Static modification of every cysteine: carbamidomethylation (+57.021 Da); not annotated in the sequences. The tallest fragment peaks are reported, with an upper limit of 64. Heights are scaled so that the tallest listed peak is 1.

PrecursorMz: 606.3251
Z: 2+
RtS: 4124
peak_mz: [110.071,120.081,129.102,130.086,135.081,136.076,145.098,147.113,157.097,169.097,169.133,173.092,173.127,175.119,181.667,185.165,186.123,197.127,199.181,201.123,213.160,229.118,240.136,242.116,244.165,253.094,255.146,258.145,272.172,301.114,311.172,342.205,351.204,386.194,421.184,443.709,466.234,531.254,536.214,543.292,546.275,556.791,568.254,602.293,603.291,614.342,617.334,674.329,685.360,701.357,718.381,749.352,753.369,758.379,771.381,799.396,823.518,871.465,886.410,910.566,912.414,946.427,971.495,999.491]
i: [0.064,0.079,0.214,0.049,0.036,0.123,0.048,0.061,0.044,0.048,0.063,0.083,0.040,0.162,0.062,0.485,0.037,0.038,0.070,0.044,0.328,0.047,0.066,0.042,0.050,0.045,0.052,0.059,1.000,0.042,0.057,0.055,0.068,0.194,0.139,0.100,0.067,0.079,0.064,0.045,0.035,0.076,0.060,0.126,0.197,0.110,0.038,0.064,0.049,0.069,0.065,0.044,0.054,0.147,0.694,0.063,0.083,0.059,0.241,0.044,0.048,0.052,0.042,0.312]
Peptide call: VLIDPAHDFGK
Confidence: 99%
Formula: C56H86N14O16
Calculated monoisotopic mass: 1210.6346 Da
Precursor mass error: +0.8 ppm
Share of listed intensity explained: 53%
Bond coverage: 9 of 10
Protein match: Inactive dihydropteroate synthase 2 (folP2, P9WNC9)
Residues: 214-224
Protein's organism: Mycobacterium tuberculosis
Measured neutral mass: 1210.636 Da
Residues whose order the peaks leave open: F9-G10
Matched peaks:
m/z 110.071: immonium H
m/z 120.081: immonium F
m/z 129.102: y1-H2O
m/z 130.086: y1-NH3
m/z 147.113: y1
m/z 169.097: PA internal
m/z 185.165: a2
m/z 186.123: y2-H2O
m/z 201.123: ID-CO internal
m/z 213.160: b2
m/z 229.118: ID internal
m/z 253.094: HD internal
m/z 342.205: LID internal
m/z 351.204: y3
m/z 386.194: y7++
m/z 421.184: DPAH internal
m/z 443.709: y8++
m/z 466.234: y4
m/z 556.791: y10++
m/z 568.254: PAHDF internal
m/z 603.291: y5
m/z 674.329: y6
m/z 753.369: y7-H2O
m/z 771.381: y7
m/z 886.410: y8
m/z 999.491: y9
Likely co-fragmented peptide: GVTAQEAAAM[Oxidation]IGVASGDPR [z=3] - b2 157.097, y1 175.119, b3 258.145, y2 272.172, y5 531.254, y6 602.293, y7 701.357, y8 758.379, b9 799.396, y9 871.465, b10 946.427

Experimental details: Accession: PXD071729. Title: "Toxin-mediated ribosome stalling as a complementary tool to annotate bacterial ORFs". The sample was prepared from Mycobacterium tuberculosis H37Rv. Cleaved with trypsin. Spectra were acquired on Orbitrap Eclipse.